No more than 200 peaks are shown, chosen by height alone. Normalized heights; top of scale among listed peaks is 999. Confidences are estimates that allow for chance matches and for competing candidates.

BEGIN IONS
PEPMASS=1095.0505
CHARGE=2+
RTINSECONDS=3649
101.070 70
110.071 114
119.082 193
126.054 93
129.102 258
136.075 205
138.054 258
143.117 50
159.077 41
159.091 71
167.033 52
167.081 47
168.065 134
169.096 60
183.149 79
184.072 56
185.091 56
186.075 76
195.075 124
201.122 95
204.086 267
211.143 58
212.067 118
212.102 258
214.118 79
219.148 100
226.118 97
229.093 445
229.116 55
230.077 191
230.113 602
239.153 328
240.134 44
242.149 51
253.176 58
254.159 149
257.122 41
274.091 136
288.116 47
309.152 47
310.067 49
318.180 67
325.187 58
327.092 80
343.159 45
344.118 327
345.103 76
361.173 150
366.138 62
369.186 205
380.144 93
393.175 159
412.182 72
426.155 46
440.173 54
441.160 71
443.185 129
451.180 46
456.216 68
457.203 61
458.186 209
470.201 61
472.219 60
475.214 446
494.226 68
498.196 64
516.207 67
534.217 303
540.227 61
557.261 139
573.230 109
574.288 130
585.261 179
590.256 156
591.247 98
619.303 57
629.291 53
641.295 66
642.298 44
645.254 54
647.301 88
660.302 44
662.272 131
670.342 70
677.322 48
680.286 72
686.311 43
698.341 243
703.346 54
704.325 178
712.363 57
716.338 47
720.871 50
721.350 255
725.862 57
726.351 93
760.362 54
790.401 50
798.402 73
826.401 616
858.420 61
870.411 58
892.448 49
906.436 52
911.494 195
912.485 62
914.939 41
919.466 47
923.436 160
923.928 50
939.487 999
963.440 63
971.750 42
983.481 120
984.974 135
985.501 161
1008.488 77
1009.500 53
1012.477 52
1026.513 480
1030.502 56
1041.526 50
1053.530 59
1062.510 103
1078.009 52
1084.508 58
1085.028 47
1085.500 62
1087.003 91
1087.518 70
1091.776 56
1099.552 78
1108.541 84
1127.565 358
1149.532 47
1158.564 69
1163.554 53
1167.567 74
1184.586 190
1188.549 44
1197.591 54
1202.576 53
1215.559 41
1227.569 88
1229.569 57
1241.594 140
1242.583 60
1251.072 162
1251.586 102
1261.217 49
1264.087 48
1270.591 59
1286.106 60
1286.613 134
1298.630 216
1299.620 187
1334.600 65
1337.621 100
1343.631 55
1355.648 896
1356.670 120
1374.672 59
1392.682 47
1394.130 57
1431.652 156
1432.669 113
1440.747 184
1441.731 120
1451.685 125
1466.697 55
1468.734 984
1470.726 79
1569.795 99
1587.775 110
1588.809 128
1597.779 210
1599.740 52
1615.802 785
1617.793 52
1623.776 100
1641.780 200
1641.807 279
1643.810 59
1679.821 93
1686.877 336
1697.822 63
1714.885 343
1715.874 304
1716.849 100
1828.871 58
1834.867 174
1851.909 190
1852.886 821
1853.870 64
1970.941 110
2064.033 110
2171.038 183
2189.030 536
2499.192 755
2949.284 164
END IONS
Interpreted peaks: imm(Q) 101.070 | internal TG 159.077 | internal LS 201.122 | internal VN 214.118 | internal NN 229.093 | y2-H2O 229.116 | internal ND 230.077 | internal LQ 242.149 | b2 254.159 | internal GLF 318.180 | y3-H2O 343.159 | internal NND 344.118 | y3 361.173 | b3 369.186 | internal VNND 443.185 | b4 456.216 | y4-H2O 457.203 | y4-NH3 458.186 | y4 475.214 | y5-NH3 557.261 | y5 574.288 | b5 585.261 | b6 698.341 | y6-H2O 703.346 | y6-NH3 704.325 | y6 721.350 | b14-H2O++ 725.862 | b14-NH3++ 726.351 | b7 826.401 | b17-NH3++ 906.436 | a8 911.494 | b8 939.487 | b9 1026.513 | y10 1062.510 | b10 1127.565 | y11 1163.554 | b11-NH3 1167.567 | b11 1184.586 | b12 1298.630 | b13 1355.648 | a14 1440.747 | b14 1468.734 | b15-H2O 1597.779 | b15 1615.802 | a16 1686.877 | b16 1714.885 | b16 M+1 1715.874 | y16-NH3 1716.849
Ranking:
1) RPDSELQLSTGNGLFVNNDL - 0.99
Mods: none | Elemental formula: C93H149N27O34 | Matched intensity: 42% | Bonds covered: 16 of 19 | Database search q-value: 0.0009 | Measured neutral mass: 2188.086 Da | Order taken from the database: R1-P2, N18-L20

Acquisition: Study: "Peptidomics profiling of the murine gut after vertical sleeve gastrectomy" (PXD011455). The analysed material came from Mus musculus. Sample conditions: extract: 80% acetonitrile supernatant, HLB solid phase extraction, reduced and alkylated peptides. Keep in mind that nobody digested this sample with a protease before measuring it. Note that the instrument was Q Exactive.